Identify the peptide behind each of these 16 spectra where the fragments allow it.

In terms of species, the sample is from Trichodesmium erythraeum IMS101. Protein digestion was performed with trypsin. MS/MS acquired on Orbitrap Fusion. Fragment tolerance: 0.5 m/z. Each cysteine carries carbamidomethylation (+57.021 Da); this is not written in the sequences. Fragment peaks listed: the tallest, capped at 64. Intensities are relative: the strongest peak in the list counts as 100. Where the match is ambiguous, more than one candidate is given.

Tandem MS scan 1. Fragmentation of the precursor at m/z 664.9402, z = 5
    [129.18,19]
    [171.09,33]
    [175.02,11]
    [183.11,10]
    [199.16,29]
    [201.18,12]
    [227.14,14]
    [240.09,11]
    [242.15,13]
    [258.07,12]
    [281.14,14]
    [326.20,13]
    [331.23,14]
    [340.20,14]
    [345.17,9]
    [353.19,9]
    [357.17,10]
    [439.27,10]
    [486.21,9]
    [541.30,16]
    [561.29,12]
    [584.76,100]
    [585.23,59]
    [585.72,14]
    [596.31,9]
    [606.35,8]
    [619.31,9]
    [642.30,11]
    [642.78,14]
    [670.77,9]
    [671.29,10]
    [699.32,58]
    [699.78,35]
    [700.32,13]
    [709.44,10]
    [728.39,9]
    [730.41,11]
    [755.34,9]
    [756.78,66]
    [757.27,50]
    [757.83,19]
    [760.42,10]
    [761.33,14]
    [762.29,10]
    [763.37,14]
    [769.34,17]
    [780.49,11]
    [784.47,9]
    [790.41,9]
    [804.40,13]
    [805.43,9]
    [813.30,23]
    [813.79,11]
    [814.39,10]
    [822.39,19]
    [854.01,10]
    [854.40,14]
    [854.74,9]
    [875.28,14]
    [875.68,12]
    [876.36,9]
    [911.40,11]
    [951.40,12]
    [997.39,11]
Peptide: VVEQLKPLLDKGDM[Oxidation]IIDGGN[Deamidated]SLYEDTERR
Assignment confidence: probable
Elemental formula: C142H234N38O51S | Calculated mass: 3319.6606 Da | From protein: 6-phosphogluconate dehydrogenase, decarboxylating (Tery_1834, Q114I4) | Protein's organism: Trichodesmium erythraeum | Measured neutral mass: 3319.665 Da | Residues whose order the peaks leave open: E3-I15, G18-N20, S21-D25, T26-E27
Ions assigned: 171.09: a2, 175.02: y1, 199.16: b2, 331.23: y2, 541.30: y8^2 or a5, 561.29: y4, 584.76: y9^2, 642.30: b17^3 or y10^2, 699.32: y12^2, 756.78: y13^2, 813.30: y14^2, 951.40: y7-NH3

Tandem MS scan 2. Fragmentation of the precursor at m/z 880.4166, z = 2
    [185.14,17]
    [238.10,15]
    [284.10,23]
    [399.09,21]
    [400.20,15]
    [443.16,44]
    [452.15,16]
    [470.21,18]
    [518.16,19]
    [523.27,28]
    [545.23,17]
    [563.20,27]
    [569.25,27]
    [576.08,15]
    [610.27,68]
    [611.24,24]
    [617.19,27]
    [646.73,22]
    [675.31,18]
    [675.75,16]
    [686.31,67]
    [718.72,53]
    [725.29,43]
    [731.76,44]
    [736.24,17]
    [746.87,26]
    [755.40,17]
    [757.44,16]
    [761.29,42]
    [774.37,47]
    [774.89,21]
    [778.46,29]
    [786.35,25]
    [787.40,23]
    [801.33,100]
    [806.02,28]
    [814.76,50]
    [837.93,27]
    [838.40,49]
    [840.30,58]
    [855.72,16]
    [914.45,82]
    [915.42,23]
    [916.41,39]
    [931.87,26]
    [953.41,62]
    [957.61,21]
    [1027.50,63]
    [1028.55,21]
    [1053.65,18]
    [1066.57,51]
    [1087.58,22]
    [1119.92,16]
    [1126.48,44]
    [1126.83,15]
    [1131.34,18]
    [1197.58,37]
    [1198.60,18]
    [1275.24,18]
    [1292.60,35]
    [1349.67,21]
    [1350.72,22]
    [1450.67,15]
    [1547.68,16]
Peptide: FDDNAAVIIN[Deamidated]QDGNPR
Assignment confidence: probable
Elemental formula: C74H114N22O28 | Calculated mass: 1758.8173 Da | From protein: Large ribosomal subunit protein uL14 (rplN, Q110B7) | Protein's organism: Trichodesmium erythraeum | Measured neutral mass: 1758.819 Da | Residues whose order the peaks leave open: F1-A5, Q11-D12, G13-R16
Ions assigned: 443.16: y4, 545.23: b5-H2O, 563.20: b5, 617.19: b6-NH3, 686.31: y6, 801.33: y7, 914.45: y8, 915.42: y8 isotope, 1027.50: y9, 1028.55: y9 isotope, 1126.48: y10, 1197.58: y11, 1198.60: y11 isotope

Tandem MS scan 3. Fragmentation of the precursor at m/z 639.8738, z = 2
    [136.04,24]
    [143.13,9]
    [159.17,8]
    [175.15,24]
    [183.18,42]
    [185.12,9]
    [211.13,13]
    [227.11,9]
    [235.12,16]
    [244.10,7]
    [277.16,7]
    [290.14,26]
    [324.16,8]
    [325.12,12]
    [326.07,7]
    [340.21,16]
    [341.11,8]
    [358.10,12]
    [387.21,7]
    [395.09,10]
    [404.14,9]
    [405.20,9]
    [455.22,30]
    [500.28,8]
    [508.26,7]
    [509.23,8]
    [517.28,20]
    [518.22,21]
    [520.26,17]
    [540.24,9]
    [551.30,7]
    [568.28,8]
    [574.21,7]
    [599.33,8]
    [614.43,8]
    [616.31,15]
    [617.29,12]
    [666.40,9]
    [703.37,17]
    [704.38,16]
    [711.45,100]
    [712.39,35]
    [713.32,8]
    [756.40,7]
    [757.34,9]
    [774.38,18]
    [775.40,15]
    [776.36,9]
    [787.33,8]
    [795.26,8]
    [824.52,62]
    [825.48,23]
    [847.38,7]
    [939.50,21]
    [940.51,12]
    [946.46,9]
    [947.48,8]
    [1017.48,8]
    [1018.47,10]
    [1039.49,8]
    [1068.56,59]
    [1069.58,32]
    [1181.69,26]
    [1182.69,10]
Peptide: PLEDLPNLLVR
Assignment confidence: secure
Elemental formula: C58H99N15O17 | Calculated mass: 1277.7343 Da | From protein: Arsenite-activated ATPase ArsA (Tery_2327, Q112M5) | Protein's organism: Trichodesmium erythraeum | Measured neutral mass: 1277.733 Da | Residues whose order the peaks leave open: L9-V10
Ions assigned: 175.15: y1, 183.18: a2, 211.13: b2, 340.21: b3, 387.21: y3, 455.22: b4, 500.28: y4, 551.30: b5-NH3, 568.28: b5, 614.43: y5, 711.45: y6, 712.39: y6 isotope, 824.52: y7, 825.48: y7 isotope, 939.50: y8, 940.51: y8 isotope, 1068.56: y9, 1069.58: y9 isotope, 1181.69: y10, 1182.69: y10 isotope

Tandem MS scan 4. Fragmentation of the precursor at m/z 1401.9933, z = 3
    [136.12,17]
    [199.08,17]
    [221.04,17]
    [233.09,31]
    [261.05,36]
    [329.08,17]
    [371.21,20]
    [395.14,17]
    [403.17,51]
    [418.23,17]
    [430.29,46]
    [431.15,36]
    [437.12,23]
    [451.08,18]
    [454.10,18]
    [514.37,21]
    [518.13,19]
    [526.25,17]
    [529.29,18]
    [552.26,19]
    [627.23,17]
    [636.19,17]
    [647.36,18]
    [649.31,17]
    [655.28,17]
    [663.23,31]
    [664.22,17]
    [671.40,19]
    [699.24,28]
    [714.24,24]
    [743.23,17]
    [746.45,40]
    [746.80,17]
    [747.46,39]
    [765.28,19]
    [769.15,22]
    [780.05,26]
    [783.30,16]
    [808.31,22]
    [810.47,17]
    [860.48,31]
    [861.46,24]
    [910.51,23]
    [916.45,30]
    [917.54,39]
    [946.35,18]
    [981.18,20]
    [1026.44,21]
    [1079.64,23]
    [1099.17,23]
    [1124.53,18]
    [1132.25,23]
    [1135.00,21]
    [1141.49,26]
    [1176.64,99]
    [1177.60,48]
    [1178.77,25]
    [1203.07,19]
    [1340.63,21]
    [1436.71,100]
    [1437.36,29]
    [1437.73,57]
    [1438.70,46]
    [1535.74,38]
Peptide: GYEAEIDSYIDTQEYNENFGESIVPYPYGITSQIGLK with an M+1 precursor
Assignment confidence: probable
Elemental formula: C190H276N42O66 | Calculated mass: 4201.9532 Da | From protein: Phycobilisome linker polypeptide (Tery_0999, Q117E7) | Protein's organism: Trichodesmium erythraeum | Measured neutral mass: 4202.958 Da (M+1 peak) | Residues whose order the peaks leave open: G1-Y2, E3-I6, D7-I10, D11-N16, E17-I23, P25-Y26, G29-I30, T31-Q33, I34-K37
Ions assigned: 136.12: imm Y, 221.04: b2, 403.17: b4-H2O, 430.29: y4, 663.23: b6, 664.22: b6 isotope, 746.45: y7, 916.45: y9, 946.35: b16^2, 1079.64: y10, 1141.49: b10, 1176.64: y11, 1177.60: y11 isotope, 1436.71: y13, 1535.74: y14

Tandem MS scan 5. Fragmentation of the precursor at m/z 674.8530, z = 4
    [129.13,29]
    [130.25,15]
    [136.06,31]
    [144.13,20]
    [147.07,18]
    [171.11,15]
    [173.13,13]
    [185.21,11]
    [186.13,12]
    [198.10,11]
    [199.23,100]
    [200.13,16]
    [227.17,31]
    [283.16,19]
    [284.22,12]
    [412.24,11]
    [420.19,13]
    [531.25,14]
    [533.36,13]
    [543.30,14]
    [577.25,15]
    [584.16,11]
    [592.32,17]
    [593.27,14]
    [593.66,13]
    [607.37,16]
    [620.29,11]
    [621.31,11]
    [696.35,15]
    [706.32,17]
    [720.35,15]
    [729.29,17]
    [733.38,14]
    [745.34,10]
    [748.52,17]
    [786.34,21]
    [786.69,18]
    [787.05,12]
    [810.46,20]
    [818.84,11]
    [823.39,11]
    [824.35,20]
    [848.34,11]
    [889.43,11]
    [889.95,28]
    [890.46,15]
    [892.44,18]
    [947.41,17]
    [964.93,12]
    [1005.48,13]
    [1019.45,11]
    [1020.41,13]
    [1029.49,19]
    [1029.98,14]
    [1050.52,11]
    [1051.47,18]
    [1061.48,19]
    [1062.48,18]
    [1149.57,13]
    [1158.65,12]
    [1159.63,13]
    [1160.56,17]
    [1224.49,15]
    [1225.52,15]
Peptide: LIIN[Deamidated]GKEGEIYLQYNHNYLSSVK
Assignment confidence: uncertain
Next best: LIINGKEGEIYLQYN[Deamidated]HNYLSSVK (outside chance)
Measured neutral mass: 2695.383 Da
Ions assigned (best match): 136.06: imm Y, 147.07: y1, 199.23: a2, 227.17: b2, 420.19: y4, 531.25: y9^2, 533.36: y5, 607.37: b11-H2O^2, 696.35: y6, 733.38: y12^2, 786.69: y20^3, 810.46: y7, 824.35: y21^3, 947.41: y8, 964.93: y16^2, 1029.49: y17^2, 1050.52: b10-H2O, 1061.48: y9, 1224.49: y10

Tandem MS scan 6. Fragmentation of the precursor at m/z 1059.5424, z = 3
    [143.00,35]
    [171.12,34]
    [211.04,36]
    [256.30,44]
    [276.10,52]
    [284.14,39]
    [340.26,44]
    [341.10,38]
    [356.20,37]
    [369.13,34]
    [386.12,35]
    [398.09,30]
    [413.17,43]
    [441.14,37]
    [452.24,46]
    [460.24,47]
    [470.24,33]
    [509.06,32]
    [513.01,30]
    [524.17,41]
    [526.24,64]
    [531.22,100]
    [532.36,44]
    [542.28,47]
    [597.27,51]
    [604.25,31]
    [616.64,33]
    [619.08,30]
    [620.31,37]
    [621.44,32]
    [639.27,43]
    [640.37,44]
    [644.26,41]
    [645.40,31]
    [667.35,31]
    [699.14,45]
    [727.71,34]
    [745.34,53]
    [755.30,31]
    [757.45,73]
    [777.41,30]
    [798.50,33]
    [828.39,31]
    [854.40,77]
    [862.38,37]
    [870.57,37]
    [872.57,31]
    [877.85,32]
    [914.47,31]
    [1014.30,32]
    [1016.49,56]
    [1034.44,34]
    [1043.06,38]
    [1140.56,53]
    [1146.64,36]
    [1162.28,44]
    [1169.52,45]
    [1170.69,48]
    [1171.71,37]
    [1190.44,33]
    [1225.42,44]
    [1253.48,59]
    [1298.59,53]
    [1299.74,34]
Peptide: GLLGGVGDEGGYAPNLGSNQEALDILIAAIEK with a sodium ion in place of a proton (+21.982 Da) (unlocalised)
Assignment confidence: uncertain
Measured neutral mass: 3175.605 Da
Ions assigned: 143.00: a2, 171.12: b2, 276.10: y2, 284.14: b3, 460.24: y4, 531.22: y5, 532.36: y5 isotope, 644.26: y6, 757.45: y7, 854.40: y16^2, 870.57: y8, 1016.49: y19^2, 1169.52: y11

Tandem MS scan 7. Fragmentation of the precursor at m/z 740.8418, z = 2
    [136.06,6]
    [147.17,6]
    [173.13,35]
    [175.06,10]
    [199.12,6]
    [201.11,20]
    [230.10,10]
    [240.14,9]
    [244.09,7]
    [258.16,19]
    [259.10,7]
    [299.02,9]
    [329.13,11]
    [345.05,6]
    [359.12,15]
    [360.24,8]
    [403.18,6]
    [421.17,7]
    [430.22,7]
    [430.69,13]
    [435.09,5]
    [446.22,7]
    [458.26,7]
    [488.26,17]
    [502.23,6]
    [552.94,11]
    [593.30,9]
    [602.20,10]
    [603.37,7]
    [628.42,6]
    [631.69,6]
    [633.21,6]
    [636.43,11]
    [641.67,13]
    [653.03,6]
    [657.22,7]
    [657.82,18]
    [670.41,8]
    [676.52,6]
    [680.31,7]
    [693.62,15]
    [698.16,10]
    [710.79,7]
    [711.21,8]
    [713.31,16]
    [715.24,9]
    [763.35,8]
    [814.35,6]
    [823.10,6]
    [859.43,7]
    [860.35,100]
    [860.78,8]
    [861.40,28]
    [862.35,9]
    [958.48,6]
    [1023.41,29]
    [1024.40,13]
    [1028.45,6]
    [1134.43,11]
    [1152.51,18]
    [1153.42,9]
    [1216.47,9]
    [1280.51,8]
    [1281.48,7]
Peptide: SIQEYPCDELAR
Assignment confidence: secure
Elemental formula: C62H97N17O23S | Calculated mass: 1479.6664 Da | From protein: Rho termination factor-like (Tery_0018, Q11AD2) | Protein's organism: Trichodesmium erythraeum | Measured neutral mass: 1479.669 Da | Residues whose order the peaks leave open: S1-I2, C7-D8, L10-A11
Ions assigned: 136.06: imm Y, 173.13: a2, 175.06: y1, 201.11: b2, 329.13: b3, 359.12: y3, 430.22: a4, 430.69: y7^2, 458.26: b4, 488.26: y4, 593.30: a5, 631.69: y10-H2O^2, 763.35: y6, 860.35: y7, 1023.41: y8, 1024.40: y8 isotope, 1134.43: y9-H2O, 1152.51: y9, 1153.42: y9 isotope, 1280.51: y10, 1281.48: y10 isotope

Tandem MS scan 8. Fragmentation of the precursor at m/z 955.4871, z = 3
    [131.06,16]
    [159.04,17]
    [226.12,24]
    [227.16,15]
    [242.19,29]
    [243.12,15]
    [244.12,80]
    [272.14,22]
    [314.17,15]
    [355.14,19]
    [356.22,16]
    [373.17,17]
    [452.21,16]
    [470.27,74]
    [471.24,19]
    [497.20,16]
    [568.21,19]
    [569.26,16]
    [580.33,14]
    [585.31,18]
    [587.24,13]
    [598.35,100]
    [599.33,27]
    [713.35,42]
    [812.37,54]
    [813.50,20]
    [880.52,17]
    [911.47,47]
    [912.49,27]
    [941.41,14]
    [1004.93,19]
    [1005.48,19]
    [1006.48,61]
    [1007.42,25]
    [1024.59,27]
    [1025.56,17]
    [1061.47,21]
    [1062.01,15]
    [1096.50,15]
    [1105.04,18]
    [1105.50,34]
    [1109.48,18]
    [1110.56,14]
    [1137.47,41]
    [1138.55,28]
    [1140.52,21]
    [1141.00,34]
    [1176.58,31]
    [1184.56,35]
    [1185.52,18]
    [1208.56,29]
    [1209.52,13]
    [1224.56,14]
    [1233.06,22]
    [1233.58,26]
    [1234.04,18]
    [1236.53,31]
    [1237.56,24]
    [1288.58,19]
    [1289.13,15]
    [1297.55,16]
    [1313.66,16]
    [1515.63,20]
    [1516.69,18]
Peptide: not identified
Measured neutral mass: 2863.439 Da

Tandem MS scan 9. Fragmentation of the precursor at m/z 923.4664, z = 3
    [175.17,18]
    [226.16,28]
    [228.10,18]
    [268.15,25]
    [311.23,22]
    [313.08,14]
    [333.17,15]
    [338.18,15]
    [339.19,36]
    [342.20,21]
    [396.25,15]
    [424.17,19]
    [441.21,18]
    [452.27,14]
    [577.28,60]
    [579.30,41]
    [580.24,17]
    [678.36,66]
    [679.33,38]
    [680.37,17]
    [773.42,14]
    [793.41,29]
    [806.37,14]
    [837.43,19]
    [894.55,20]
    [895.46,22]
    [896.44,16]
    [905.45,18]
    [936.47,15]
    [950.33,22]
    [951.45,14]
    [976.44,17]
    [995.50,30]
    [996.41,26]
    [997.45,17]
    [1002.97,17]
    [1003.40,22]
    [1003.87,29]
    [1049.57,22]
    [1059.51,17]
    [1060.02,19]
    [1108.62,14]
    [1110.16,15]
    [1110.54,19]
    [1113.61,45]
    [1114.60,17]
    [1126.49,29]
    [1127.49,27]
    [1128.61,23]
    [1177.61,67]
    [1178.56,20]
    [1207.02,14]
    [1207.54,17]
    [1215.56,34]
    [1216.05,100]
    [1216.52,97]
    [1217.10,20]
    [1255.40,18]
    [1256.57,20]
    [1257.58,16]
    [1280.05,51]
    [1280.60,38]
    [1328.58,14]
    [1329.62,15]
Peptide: unassigned
Measured neutral mass: 2767.377 Da

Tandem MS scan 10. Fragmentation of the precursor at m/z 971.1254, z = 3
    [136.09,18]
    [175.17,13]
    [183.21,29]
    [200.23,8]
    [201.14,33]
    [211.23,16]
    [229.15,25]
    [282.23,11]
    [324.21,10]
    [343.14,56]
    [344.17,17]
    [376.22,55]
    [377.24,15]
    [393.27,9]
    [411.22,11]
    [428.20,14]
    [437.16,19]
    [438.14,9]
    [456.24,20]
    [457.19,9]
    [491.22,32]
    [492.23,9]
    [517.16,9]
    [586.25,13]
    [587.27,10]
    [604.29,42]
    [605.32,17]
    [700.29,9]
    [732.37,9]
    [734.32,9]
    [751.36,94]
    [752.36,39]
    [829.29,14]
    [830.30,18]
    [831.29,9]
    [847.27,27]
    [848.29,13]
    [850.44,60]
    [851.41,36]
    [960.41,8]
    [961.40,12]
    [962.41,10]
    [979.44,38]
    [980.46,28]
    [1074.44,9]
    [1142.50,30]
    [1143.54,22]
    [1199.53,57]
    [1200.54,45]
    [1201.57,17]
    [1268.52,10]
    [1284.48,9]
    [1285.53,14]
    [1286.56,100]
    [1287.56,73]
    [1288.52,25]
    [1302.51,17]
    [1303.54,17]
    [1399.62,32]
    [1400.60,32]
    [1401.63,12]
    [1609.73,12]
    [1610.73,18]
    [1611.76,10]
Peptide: DLNIN[Deamidated]GTQDSNEPIISGYEVFLDSNR
Assignment confidence: favoured
Next best: DLNINGTQDSN[Deamidated]EPIISGYEVFLDSNR (outside chance)
From protein: Cna B-type (Tery_3498, Q10YT6) | Protein's organism: Trichodesmium erythraeum | Measured neutral mass: 2910.354 Da
Ions assigned (best match): 136.09: imm Y, 175.17: y1, 201.14: a2, 229.15: b2, 343.14: b3, 376.22: y3, 377.24: y3 isotope, 428.20: a4, 456.24: b4, 491.22: y4, 492.23: y4 isotope, 586.25: y5-H2O, 604.29: y5, 605.32: y5 isotope, 700.29: b13^2 or y12^2, 734.32: y6-NH3, 751.36: y6, 752.36: y6 isotope, 850.44: y7, 851.41: y7 isotope, 961.40: y8-H2O or y17-H2O^2, 979.44: y8, 980.46: y8 isotope, 1142.50: y9, 1143.54: y9 isotope, 1199.53: y10, 1200.54: y10 isotope, 1268.52: b23^2 or y11-H2O, 1284.48: b12-H2O, 1285.53: b12-NH3 or y23^2, 1286.56: y11, 1287.56: y11 isotope, 1302.51: b12, 1303.54: b12 isotope, 1399.62: y12 or b13, 1609.73: y14

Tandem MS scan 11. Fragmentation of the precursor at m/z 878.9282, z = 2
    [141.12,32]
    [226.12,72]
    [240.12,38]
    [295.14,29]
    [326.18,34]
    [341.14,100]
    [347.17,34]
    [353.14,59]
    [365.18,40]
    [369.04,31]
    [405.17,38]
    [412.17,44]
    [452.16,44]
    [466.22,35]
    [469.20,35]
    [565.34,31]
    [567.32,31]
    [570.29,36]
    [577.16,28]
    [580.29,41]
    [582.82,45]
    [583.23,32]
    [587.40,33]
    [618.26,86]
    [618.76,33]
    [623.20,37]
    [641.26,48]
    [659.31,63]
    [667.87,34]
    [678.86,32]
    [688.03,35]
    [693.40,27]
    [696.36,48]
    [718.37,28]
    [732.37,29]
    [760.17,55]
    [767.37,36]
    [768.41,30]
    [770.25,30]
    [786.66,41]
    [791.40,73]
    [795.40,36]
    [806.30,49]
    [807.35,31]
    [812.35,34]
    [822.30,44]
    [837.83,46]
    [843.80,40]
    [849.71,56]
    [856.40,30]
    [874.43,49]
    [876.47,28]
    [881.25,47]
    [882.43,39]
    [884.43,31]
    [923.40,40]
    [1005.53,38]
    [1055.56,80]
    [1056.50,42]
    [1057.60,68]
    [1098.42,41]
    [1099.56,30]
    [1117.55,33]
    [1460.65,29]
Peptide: APQDQTEISQHVQIY
Assignment confidence: secure
Elemental formula: C76H117N21O27 | Calculated mass: 1755.8428 Da | From protein: Phycobilisome linker polypeptide (Tery_0999, Q117E7) | Protein's organism: Trichodesmium erythraeum | Measured neutral mass: 1755.842 Da | Residues whose order the peaks leave open: A1-Q3, Q5-T6, S9-Q10, H11-Q13, I14-Y15
Ions assigned: 141.12: a2, 295.14: y2, 405.17: y3-H2O, 412.17: b4, 623.20: b6-H2O, 641.26: b6, 659.31: y5, 770.25: b7, 874.43: y7, 1098.42: b10, 1460.65: y12

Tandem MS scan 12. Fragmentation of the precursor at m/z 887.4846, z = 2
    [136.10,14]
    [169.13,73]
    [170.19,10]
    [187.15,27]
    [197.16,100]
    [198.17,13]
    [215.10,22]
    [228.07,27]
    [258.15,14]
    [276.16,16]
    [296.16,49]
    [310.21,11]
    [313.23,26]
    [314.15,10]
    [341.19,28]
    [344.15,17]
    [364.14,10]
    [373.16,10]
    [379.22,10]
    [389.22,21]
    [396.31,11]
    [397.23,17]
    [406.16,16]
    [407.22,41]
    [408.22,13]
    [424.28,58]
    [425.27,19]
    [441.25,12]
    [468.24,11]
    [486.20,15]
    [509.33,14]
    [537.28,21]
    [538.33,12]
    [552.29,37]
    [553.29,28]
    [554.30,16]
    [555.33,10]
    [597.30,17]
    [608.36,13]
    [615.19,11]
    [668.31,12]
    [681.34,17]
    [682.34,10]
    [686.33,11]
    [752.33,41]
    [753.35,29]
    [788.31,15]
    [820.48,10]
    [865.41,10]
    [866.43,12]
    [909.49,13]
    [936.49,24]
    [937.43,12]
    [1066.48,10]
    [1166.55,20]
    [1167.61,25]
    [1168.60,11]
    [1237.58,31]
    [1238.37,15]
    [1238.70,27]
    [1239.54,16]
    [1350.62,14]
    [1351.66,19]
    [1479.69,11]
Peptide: PVVQLATEAIAEYLEK
Assignment confidence: secure
Elemental formula: C81H132N18O26 | Calculated mass: 1772.9560 Da | From protein: Sulfite reductase [ferredoxin] (Tery_3544, Q10YP3) | Protein's organism: Trichodesmium erythraeum | Measured neutral mass: 1772.955 Da | Residues whose order the peaks leave open: P1-V2, T7-E8, E15-K16
Ions assigned: 136.10: imm Y, 169.13: a2, 197.16: b2, 258.15: y2-H2O, 276.16: y2, 296.16: b3, 389.22: y3, 396.31: a4, 406.16: b4-H2O, 407.22: b4-NH3, 408.22: b4-NH3 isotope, 424.28: b4, 425.27: b4 isotope, 509.33: a5, 537.28: b5, 552.29: y4, 608.36: b6, 681.34: y5, 752.33: y6, 820.48: b8-H2O, 865.41: y7, 909.49: b9, 936.49: y8, 937.43: y8 isotope, 1166.55: y10, 1237.58: y11, 1350.62: y12

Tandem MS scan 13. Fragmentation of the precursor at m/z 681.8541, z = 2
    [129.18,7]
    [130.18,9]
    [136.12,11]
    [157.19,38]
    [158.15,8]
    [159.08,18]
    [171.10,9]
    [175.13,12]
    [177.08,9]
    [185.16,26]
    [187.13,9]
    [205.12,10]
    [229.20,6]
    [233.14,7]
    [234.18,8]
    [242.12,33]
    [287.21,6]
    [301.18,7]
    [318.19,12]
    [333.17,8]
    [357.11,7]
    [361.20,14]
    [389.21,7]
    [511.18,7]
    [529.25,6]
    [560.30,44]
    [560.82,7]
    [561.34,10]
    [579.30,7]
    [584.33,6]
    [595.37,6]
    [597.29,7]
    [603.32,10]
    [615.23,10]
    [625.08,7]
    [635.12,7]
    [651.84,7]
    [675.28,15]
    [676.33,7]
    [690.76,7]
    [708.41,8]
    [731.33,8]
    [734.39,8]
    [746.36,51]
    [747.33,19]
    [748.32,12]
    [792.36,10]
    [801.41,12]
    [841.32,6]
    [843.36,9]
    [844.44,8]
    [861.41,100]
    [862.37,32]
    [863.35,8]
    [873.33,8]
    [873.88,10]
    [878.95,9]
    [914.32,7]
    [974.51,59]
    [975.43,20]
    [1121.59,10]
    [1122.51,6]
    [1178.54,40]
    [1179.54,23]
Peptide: ALGFIDADNISAR
Assignment confidence: secure
Elemental formula: C59H95N17O20 | Calculated mass: 1361.6939 Da | From protein: 9,9'-di-cis-zeta-carotene desaturase (Tery_3954, Q10XP3) | Protein's organism: Trichodesmium erythraeum | Measured neutral mass: 1361.694 Da | Residues whose order the peaks leave open: A1-L2, N9-I10, S11-A12
Ions assigned: 157.19: a2, 175.13: y1, 185.16: b2, 229.20: y2-NH3, 242.12: b3, 333.17: y3, 361.20: a4, 389.21: b4, 560.30: y5, 675.28: y6, 676.33: y6 isotope, 746.36: y7, 747.33: y7 isotope, 843.36: y8-H2O, 861.41: y8, 862.37: y8 isotope, 974.51: y9, 975.43: y9 isotope, 1121.59: y10, 1122.51: y10 isotope, 1178.54: y11, 1179.54: y11 isotope

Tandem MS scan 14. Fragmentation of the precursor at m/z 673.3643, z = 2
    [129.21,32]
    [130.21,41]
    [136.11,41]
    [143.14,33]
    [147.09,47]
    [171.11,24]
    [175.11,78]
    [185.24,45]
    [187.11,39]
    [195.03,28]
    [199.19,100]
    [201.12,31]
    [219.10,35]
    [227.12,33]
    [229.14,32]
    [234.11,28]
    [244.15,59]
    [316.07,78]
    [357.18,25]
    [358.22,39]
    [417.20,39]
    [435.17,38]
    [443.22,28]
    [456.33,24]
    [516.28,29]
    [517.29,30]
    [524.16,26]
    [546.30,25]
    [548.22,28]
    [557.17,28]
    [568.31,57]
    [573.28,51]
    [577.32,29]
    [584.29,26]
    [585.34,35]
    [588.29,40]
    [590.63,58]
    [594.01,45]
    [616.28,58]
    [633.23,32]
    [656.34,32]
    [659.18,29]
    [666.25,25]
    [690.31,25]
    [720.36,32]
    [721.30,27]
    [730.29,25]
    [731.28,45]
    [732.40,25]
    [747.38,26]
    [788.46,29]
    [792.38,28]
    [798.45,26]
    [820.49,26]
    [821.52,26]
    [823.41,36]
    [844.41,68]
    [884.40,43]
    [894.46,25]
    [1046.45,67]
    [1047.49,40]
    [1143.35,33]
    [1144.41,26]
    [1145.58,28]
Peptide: LSVSDIDVEQIK
Assignment confidence: secure
Elemental formula: C58H100N14O22 | Calculated mass: 1344.7137 Da | From protein: PfkB (Tery_3284, Q10ZC8) | Protein's organism: Trichodesmium erythraeum | Measured neutral mass: 1344.714 Da | Residues whose order the peaks leave open: L1-S2, S4-D5, E9-I11
Ions assigned: 147.09: y1, 201.12: b2, 357.18: y6-H2O^2, 517.29: y4, 524.16: y9^2, 573.28: y10^2, 616.28: y5, 730.29: b7, 731.28: y6, 732.40: y6 isotope, 844.41: y7, 1046.45: y9, 1047.49: y9 isotope, 1145.58: y10

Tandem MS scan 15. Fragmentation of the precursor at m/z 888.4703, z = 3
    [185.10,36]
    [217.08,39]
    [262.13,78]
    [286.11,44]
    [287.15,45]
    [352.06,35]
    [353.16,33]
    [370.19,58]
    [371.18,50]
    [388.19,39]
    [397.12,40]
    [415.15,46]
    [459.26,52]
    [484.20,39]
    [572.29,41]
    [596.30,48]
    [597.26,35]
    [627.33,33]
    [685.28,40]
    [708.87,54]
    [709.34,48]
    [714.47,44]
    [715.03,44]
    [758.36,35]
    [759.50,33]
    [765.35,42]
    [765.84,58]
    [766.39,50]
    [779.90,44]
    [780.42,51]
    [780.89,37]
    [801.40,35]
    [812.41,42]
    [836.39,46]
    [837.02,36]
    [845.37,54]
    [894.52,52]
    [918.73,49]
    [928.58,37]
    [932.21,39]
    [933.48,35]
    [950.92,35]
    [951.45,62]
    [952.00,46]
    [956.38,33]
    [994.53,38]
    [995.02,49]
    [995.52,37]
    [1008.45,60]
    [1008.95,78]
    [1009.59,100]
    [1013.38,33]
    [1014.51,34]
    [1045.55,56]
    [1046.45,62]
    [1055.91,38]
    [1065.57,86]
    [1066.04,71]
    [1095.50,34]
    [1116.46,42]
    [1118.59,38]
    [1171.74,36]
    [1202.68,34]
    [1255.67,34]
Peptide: N[Deamidated]GLEFNPNSAIIHHQLAYALAQIK
Assignment confidence: probable
Elemental formula: C121H187N33O35 | Calculated mass: 2662.3867 Da | From protein: TPR repeat (Tery_1499, Q115N9) | Protein's organism: Trichodesmium erythraeum | Measured neutral mass: 2662.389 Da | Residues whose order the peaks leave open: N1-L3, F5-N6, P7-S9, I11-H13, Q15-A19, I23-K24
Ions assigned: 286.11: b3, 370.19: y3-H2O, 388.19: y3, 415.15: b4, 459.26: y4, 572.29: y5, 845.37: y15^2, 995.02: y18^2, 1045.55: b10, 1046.45: b19^2, 1118.59: y10, 1202.68: b22^2, 1255.67: y11

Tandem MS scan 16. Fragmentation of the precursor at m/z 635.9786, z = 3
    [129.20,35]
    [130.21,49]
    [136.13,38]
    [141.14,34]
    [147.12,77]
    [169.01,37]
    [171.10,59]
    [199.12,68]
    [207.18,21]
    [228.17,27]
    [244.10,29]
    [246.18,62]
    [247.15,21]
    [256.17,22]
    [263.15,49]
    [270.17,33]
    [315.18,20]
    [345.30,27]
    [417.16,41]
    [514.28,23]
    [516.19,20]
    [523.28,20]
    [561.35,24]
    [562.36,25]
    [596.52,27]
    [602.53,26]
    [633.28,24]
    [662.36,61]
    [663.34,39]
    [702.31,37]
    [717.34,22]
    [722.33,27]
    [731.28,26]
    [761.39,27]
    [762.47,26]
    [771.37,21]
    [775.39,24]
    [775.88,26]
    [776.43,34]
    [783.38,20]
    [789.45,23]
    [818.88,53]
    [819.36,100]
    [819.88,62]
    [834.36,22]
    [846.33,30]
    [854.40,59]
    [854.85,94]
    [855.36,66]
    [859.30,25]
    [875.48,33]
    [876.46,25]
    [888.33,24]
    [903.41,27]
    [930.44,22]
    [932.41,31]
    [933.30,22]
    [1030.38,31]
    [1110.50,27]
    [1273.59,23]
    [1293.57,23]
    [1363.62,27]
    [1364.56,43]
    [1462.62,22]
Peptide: none found
Measured neutral mass: 1904.914 Da